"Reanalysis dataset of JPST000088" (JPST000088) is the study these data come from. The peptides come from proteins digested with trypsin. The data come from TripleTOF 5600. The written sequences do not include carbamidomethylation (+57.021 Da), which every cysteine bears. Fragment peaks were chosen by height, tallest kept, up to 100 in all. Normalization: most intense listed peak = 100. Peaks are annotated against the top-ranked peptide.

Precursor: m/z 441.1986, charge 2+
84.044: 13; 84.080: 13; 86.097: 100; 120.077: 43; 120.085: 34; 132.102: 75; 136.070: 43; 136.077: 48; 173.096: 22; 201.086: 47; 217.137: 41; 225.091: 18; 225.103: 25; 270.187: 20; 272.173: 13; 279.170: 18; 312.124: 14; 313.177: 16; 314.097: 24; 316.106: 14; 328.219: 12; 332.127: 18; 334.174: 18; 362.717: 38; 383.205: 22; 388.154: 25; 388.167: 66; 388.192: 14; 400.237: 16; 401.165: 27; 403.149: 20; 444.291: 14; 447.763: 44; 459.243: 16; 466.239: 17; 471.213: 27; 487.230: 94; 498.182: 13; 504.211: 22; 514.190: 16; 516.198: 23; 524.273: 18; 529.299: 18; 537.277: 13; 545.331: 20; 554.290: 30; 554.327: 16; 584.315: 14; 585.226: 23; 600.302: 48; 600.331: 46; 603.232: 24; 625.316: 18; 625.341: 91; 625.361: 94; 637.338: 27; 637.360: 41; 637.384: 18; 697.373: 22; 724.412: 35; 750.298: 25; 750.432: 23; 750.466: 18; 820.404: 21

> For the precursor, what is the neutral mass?
880.383 Da [(m/z − 1.00728) × 2].

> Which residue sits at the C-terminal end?
Leucine or isoleucine, written L/I.

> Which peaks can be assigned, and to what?
84.044 = immonium E-H2O, 86.097 = immonium L/I, 132.102 = y1, 201.086 = b2, 279.170 = y2, 401.165 = b4, 498.182 = b5-H2O, 516.198 = b5, 585.226 = b6-H2O, 603.232 = b6, 750.298 = b7

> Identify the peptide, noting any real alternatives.
AEAEDSFL [99%]

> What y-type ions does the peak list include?
y1 and y2.

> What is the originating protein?
Platelet-derived growth factor receptor beta (PDGFRB, P09619), residues 1099 to 1106.

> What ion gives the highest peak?
The signal at m/z 86.097 corresponds to immonium L/I, namely the immonium ion of leucine or isoleucine.